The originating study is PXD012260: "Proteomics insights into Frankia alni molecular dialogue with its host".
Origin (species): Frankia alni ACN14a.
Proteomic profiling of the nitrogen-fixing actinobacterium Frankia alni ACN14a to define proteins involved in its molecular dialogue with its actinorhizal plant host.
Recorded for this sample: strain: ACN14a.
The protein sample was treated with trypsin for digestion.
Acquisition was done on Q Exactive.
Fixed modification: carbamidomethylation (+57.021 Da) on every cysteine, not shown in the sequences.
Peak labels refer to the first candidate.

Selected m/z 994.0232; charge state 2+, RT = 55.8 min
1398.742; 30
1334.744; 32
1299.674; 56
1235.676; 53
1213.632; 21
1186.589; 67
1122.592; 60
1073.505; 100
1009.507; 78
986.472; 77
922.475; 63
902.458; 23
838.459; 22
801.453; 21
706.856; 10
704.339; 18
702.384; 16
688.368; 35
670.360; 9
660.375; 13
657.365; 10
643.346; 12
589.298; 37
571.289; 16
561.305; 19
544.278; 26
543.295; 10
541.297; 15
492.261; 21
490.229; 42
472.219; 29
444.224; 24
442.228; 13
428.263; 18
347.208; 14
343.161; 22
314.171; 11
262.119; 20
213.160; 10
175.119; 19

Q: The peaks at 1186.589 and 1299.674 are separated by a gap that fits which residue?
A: Observed 113.085, residue mass 113.084, matched to leucine or isoleucine (L/I).

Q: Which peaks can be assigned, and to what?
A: y1 175.119 | VI internal 213.160 | b3 262.119 | DVV internal 314.171 | GGLD internal 343.161 | y4-CH4SO 428.263 | b5-H2O 472.219 | b5 490.229 | y4 492.261 | a6 561.305 | b6-H2O 571.289 | b6 589.298 | a7 660.375 | b7-H2O 670.360 | b7 688.368 | y6 704.339 | b8 801.453 | y9-CH4SO 922.475 | y9 986.472 | y10-CH4SO 1009.507 | y10 1073.505 | y11-CH4SO 1122.592 | y11 1186.589 | y12-CH4SO 1235.676 | y12 1299.674 | y13-CH4SO 1334.744 | y13 1398.742

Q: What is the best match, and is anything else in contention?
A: FGGLDVVIISPNAPDAM(+15.99)VR, very strong

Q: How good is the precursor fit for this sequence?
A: Theoretical m/z = 994.0195, thus error = +3.7 ppm.

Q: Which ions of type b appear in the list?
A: b3, b5, b6, b7 and b8.

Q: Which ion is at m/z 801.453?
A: m/z 801.453 is identified as b8, representing the first 8 residues (FGGLDVVI), charge 1+.

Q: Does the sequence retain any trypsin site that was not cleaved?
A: No.